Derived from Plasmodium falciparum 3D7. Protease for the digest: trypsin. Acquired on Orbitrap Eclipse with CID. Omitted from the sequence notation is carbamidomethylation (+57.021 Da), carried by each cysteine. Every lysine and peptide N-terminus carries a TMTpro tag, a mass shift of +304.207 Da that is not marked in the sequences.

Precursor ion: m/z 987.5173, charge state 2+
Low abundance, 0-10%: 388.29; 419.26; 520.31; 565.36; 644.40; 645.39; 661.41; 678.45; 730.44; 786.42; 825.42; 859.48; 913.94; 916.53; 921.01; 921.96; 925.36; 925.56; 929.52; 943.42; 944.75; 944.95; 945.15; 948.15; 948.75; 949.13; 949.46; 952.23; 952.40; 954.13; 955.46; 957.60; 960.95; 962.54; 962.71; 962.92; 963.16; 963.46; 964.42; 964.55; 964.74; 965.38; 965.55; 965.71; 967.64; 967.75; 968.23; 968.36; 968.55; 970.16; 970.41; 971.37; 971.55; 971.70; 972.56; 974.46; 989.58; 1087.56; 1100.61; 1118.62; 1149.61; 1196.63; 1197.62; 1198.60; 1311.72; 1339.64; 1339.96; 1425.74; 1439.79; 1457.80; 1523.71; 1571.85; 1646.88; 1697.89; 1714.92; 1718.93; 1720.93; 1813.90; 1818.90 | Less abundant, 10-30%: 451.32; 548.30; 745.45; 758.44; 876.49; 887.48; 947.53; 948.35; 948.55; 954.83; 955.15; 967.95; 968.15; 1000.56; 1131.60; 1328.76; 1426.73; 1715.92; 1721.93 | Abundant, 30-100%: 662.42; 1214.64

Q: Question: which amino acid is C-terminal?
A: Lysine, written K.

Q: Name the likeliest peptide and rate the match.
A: NEPIELMT[+79.9663]PNK
How sure: 99%
Lower-ranked matches: none in contention

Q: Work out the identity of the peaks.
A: 1214.64 (b8-H3PO4), 662.42 (y3), 887.48 (b5), 548.30 (b2), 1328.76 (y9-H3PO4), 876.49 (y5-H3PO4), 451.32 (y1), 1000.56 (b6), 1131.60 (b7), 758.44 (b4), 745.45 (y4-H3PO4), 1426.73 (y9), 1118.62 (y7-H3PO4), 565.36 (y2), 419.26 (b1), 825.42 (y4-H2O), 1087.56 (y6), 1425.74 (b10-H3PO4), 1523.71 (b10), 989.58 (y6-H3PO4), 644.40 (y3-H2O), 730.44 (a4), 972.56 (a6), 520.31 (a2), 1457.80 (y10-H3PO4), 645.39 (y3-NH3), 974.46 (y5)

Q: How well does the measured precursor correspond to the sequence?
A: Against the calculated m/z of 987.5168, the error is +0.5 ppm.

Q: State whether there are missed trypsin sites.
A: No missed sites.

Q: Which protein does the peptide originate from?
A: Uncharacterized protein (PF3D7_1237500, Q8I548), residues 1029 to 1039.